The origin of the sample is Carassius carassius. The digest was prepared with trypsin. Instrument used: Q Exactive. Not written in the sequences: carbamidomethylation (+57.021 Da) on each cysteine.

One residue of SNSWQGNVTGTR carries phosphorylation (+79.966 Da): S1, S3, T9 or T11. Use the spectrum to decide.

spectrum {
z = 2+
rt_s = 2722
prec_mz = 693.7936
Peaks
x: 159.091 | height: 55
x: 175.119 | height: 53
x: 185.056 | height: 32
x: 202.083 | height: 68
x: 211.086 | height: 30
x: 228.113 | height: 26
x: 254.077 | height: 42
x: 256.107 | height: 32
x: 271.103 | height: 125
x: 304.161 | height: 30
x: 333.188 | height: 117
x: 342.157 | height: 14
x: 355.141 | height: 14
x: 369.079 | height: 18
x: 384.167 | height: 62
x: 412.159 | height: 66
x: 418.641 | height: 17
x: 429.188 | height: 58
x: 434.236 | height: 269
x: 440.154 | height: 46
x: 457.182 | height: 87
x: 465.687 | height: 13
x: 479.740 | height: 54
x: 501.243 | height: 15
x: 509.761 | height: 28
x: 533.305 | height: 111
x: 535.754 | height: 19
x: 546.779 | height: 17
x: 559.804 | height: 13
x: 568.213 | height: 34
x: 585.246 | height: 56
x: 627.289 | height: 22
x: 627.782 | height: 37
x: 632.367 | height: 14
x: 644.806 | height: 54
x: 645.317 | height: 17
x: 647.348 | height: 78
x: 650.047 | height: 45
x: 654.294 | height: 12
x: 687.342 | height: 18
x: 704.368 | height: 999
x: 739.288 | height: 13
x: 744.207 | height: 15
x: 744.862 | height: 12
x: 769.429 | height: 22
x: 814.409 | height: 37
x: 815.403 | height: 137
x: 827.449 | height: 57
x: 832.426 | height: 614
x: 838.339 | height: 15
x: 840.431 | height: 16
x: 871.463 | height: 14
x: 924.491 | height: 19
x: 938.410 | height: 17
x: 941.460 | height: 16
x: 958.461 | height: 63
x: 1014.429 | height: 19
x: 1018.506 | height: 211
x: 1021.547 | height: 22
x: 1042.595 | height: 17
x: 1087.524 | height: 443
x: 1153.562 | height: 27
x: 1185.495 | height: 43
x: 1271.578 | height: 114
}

The modification sits at S3, so the peptide is SNS(+79.97)WQGNVTGTR. For b2+ at 202.083 and y10+ at 1185.495, S3 gives a match and placement on S1 gives none. Take y4+ at 434.236, y7+ at 704.368 and y8+ at 832.426: this evidence fits S3 and not T9. Take y4+ at 434.236, y7+ at 704.368 and y8+ at 832.426: this evidence fits S3 and not T11.

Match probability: 99%
Assignments: imm(W) (159.091); y1+ (175.119); b2-NH3+ (185.056); b2+ (202.083); b3-H3PO4+ (271.103); y3+ (333.188); b3+ (369.079); y4+ (434.236); b4-H3PO4+ (457.182); y9-NH3++ (501.243); y9++ (509.761); y5+ (533.305); b5-H3PO4+ (585.246); precursor-H3PO4++ (644.806); y6+ (647.348); y7-NH3+ (687.342); y7+ (704.368); y8-H2O+ (814.409); y8-NH3+ (815.403); y8+ (832.426); y9+ (1018.506); y10-H3PO4+ (1087.524); y10+ (1185.495)